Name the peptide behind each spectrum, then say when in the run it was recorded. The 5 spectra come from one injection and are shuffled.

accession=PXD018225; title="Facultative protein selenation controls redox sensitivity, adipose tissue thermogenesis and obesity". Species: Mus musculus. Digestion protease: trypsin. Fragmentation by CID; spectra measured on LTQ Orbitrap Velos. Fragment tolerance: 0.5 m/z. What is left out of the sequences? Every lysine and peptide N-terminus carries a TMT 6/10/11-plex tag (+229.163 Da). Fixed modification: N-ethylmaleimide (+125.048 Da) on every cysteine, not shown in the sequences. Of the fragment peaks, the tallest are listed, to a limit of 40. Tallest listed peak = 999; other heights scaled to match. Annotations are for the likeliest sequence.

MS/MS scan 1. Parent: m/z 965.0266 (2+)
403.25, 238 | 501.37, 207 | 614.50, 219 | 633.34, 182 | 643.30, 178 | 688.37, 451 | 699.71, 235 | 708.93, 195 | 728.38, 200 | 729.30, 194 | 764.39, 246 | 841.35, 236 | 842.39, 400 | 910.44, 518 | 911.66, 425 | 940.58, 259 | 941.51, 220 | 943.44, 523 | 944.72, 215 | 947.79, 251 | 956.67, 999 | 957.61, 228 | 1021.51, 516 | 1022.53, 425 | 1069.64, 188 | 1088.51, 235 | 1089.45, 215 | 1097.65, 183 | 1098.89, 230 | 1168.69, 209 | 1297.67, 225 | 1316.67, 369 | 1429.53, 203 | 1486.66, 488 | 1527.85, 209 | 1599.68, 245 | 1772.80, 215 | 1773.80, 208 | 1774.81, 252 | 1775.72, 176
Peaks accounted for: 403.25 y2 +CR; 633.34 y4 +TE; 1088.51 y8; 501.37 b3 +TLG; 614.50 b4 +I; 728.38 b5 +N; 841.35 b6 +L; 940.58 b7 +V; 1297.67 y10-H2O
Leading candidate: TLGINLVQVETECR (high, 99%)
Elution time: 88.9 minutes

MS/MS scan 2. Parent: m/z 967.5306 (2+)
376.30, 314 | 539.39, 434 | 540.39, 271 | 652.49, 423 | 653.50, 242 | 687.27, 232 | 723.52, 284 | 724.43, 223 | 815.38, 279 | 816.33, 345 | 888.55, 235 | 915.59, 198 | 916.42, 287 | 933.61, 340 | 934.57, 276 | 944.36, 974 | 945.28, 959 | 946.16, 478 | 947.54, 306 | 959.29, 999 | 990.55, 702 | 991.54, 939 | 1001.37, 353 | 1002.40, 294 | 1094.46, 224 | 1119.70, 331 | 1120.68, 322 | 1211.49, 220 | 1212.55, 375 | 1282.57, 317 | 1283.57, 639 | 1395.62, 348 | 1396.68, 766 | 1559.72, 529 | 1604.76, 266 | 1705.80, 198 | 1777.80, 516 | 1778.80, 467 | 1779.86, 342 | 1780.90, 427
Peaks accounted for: 376.30 y1 +K; 539.39 y2 +Y; 652.49 y3 +L; 723.52 y4 +A; 933.61 y6 +PL; 990.55 y7 +G; 1119.70 y8 +E; 687.27 b3 +TCQ; 815.38 b4 +Q; 944.36 b5 +E; 1001.37 b6 +G; 1211.49 b8 +PL; 1282.57 b9 +A; 1395.62 b10 +L; 915.59 y6-H2O; 916.42 a5
Leading candidate: TCQQEGPLALYK (high, 99%)
Elution time: 54.7 minutes

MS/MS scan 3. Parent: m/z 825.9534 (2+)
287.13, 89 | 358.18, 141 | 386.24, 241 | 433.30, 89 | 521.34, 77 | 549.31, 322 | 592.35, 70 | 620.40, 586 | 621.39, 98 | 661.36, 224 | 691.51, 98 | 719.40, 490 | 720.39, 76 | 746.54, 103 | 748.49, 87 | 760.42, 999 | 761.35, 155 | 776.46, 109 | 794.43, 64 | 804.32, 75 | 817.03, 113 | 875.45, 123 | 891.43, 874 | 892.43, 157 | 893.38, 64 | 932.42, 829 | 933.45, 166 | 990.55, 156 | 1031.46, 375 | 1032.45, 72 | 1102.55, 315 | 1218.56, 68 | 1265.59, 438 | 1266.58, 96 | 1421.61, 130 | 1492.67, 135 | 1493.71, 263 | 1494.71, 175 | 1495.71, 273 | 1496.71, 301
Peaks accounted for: 433.30 y2 +GK; 661.36 y3 +C; 760.42 y4 +V; 875.45 y5 +D; 932.42 y6 +G; 1031.46 y7 +V; 1102.55 y8 +A; 1265.59 y9 +Y; 287.13 b1 +G; 386.24 b2 +V; 549.31 b3 +Y; 620.40 b4 +A; 719.40 b5 +V; 776.46 b6 +G; 891.43 b7 +D; 990.55 b8 +V; 1218.56 b9 +C; 521.34 a3; 592.35 a4; 691.51 a5; 748.49 a6; 358.18 a2 or y1-H2O; 817.03 parent-H2O++; 621.39 b4 isotope; 720.39 b5 isotope; 761.35 y4 isotope; 892.43 b7 isotope; 933.45 y6 isotope; 1032.45 y7 isotope; 1266.58 y9 isotope
Leading candidate: GVYAVGDVCGK (high, 99%)
Elution time: 49.7 minutes

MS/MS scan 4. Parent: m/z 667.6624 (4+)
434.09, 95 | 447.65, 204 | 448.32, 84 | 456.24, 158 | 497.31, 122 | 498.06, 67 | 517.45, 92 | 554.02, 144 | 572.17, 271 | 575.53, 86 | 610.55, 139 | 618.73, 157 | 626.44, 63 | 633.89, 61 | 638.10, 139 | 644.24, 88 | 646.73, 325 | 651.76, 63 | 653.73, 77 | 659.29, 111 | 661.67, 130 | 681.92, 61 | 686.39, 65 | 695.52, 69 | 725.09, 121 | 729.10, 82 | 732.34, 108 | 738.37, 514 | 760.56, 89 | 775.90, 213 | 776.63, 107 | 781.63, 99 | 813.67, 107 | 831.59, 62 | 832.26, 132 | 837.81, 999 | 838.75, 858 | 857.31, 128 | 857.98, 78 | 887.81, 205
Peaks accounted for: 456.24 y4; 686.39 y6 +TE; 651.76 y9++ +KEE; 725.09 y10++ +F; 781.63 y11++ +L; 837.81 y12++ +L; 887.81 y13++ +V; 497.31 b5++; 554.02 b6++ +L; 610.55 b7++ +L; 661.67 b11+++; 738.37 b13+++ +TE; 626.44 b2-H2O
Leading candidate: GKLHVLLFKEETEIPAR (high, 99%)
Elution time: 49.6 minutes

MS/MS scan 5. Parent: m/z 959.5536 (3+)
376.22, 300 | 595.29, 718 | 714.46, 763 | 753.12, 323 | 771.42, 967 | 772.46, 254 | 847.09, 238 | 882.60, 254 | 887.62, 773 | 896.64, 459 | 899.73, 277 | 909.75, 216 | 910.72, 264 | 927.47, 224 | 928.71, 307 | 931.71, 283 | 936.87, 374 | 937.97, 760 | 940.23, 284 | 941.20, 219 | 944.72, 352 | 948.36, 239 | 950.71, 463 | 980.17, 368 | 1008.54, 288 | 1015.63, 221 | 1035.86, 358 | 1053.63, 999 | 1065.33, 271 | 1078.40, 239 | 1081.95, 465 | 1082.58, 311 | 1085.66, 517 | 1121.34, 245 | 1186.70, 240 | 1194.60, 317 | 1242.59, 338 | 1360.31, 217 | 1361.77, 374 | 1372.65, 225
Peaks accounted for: 376.22 y1 +K; 714.46 y5; 771.42 y6 +G; 899.73 y7 +Q; 1085.66 y8 +W; 1186.70 y9 +T; 1372.65 y10 +W; 1242.59 y18++; 595.29 b6++; 753.12 b9++ +TIT; 896.64 b11++ +WT; 1053.63 b13++ +WQ; 1081.95 b14++ +G; 882.60 y7-NH3; 887.62 b11-H2O++; 1194.60 b17++ or y17++; 772.46 y6 isotope
Leading candidate: YPNKLDTITWTWQGPGALK (high, 99%)
Elution time: 93.5 minutes